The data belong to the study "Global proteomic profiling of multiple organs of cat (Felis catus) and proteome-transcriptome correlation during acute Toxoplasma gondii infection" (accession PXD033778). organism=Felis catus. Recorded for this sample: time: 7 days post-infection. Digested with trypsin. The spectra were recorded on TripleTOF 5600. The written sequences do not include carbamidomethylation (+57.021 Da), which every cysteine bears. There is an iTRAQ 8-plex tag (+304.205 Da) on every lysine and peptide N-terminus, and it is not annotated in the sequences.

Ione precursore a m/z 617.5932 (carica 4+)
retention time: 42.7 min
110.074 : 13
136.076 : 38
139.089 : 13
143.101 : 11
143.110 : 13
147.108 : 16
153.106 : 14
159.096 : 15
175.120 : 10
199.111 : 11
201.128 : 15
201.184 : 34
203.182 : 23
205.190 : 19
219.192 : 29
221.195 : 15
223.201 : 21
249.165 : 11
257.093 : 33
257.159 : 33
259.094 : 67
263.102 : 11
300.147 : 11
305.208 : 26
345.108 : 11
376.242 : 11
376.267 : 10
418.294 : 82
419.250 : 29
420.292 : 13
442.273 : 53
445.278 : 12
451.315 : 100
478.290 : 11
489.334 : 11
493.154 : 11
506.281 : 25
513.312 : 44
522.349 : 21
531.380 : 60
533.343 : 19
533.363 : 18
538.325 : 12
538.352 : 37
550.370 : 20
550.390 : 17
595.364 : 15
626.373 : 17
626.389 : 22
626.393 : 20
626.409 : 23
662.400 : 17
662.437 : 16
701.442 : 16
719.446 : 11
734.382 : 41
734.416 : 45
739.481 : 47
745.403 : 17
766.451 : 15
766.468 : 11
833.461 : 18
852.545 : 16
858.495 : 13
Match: LITSVADVVNNDPMVGSK, probability 90%
Molecular formula: C93[13C]14H183N27[15N]2O34S
Backbone bonds with an ion: 6 of 17
Protein match: Alpha-1,4 glucan phosphorylase (PYGL, A0ABI7WQR6)
Protein positions: 623-640
Organism: Felis catus
Observed mass: 2466.344 Da
Fragment assignments:
451.32 → y1
418.29 → b1
531.38 → b2
538.35 → y2
305.21 → whole tag
701.44 → b4-18
595.36 → y3
719.45 → b4